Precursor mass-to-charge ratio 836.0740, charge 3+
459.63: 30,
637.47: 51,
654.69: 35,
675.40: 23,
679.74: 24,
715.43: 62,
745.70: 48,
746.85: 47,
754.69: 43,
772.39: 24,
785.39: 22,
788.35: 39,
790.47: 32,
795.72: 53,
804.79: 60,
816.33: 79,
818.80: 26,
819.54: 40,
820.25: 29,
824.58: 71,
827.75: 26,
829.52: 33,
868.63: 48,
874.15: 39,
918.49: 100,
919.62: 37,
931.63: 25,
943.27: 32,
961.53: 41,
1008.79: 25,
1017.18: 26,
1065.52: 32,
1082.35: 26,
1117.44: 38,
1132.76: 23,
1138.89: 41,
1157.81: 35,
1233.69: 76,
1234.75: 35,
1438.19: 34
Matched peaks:
* 637.47 = b11^2
* 675.40 = y6
* 745.70 = b13^2
* 772.39 = y7-H2O
* 790.47 = y7
* 804.79 = y14^2
* 868.63 = y15^2
* 918.49 = y8
* 919.62 = y8 M+1
* 1017.18 = b18^2
* 1082.35 = y19^2
* 1132.76 = y10
* 1138.89 = y20^2
* 1233.69 = y11
* 1234.75 = y11 M+1
Suggested sequence: TEIDKPSQM[Oxidation]QVTDVQDNSIS[Formyl]VK
Match probability: 40%
Not ruled out: TEIDKPSQM[Oxidation]QVTDVQDNS[Formyl]ISVK [40%]
Positional isomers that this scan does not fully resolve.
Protein: Fibronectin (FN1, P02751)

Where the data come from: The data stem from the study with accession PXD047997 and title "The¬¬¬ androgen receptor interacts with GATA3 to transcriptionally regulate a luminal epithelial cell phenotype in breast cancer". Organism: Homo sapiens. Conditions of this sample: material: breast cancer cell line chromatin; extract: chromatin immunoprecipitation (RIME). Digestion was done with trypsin. The peptide ions were fragmented by CID; the mass spectrometer was LTQ Orbitrap Velos. MS2 resolution: low (0.5 m/z tolerance).